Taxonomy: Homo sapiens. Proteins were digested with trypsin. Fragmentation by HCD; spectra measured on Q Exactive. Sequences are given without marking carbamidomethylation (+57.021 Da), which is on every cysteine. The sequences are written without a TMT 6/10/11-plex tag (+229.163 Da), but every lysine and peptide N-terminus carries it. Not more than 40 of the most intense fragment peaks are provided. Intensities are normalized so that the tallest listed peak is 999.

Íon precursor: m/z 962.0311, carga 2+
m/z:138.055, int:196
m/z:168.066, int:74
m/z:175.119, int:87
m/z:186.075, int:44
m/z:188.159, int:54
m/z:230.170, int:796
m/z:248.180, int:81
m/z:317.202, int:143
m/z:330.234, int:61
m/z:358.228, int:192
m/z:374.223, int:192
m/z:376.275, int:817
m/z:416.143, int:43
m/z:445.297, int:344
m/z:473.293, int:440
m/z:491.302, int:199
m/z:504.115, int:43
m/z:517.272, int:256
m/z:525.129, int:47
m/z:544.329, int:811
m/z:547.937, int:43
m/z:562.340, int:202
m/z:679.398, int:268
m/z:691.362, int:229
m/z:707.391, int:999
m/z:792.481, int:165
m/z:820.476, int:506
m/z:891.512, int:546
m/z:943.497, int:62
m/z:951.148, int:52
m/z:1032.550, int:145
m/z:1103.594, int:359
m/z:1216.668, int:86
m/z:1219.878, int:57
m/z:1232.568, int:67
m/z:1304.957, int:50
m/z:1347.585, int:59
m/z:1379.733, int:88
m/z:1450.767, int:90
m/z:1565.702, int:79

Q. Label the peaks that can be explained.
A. y1 = 376.275; y2 = 491.302; y3 = 562.340; y9 = 1032.550; y10 = 1103.594; y11 = 1216.668; y12 = 1379.733; y13 = 1450.767; b1 = 317.202; b2 = 374.223; b3 = 473.293; b4 = 544.329; b5 = 707.391; b6 = 820.476; b7 = 891.512; y8-H2O = 943.497; a3 = 445.297; a5 = 679.398; a6 = 792.481; cleaved tag = 230.170

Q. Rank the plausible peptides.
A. SGVAYIAAPSGSAADK
Probability correct: 0.99
Other possibilities: none in contention